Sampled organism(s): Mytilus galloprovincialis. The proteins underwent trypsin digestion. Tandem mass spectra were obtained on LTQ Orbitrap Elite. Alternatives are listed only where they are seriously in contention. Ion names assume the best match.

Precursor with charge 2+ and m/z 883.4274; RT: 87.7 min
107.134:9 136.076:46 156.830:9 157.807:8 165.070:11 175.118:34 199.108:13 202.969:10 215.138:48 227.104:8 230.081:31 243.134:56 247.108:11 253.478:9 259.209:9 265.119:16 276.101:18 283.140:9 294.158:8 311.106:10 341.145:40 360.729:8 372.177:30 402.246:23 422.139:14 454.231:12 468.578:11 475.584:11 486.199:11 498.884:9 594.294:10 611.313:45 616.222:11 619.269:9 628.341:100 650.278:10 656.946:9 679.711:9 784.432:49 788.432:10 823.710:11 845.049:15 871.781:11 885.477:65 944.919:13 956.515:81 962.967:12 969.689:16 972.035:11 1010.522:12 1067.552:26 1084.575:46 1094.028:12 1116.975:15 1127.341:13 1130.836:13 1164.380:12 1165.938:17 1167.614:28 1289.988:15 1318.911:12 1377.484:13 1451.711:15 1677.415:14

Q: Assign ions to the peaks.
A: 136.076 Imm-Y | 175.118 y1 | 199.108 internal PE-CO | 215.138 a2 | 227.104 internal PE | 243.134 b2 | 276.101 internal M[Oxidation]Q | 311.106 internal YM[Oxidation] | 341.145 internal PEN | 372.177 b3 | 402.246 y3 | 454.231 internal PENL | 611.313 y5-NH3 | 628.341 y5 | 784.432 y7 | 885.477 y8 | 956.515 y9 | 1067.552 y10-NH3 | 1084.575 y10 | 1167.614 y11-CH4SO

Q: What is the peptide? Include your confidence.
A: LEEYM[Oxidation]QATGVPENLR
How sure: high

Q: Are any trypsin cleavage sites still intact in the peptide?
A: None were missed.

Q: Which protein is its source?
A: Lipocalin/cytosolic fatty-acid binding domain-containing protein (MGAL_10B025853, A0A8B6GHC2), residues 15 to 29.

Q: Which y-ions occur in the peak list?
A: y1, y3, y5, y7, y8, y9 and y10.

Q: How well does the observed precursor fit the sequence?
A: Theory gives m/z 883.4249; the error is then +2.8 ppm.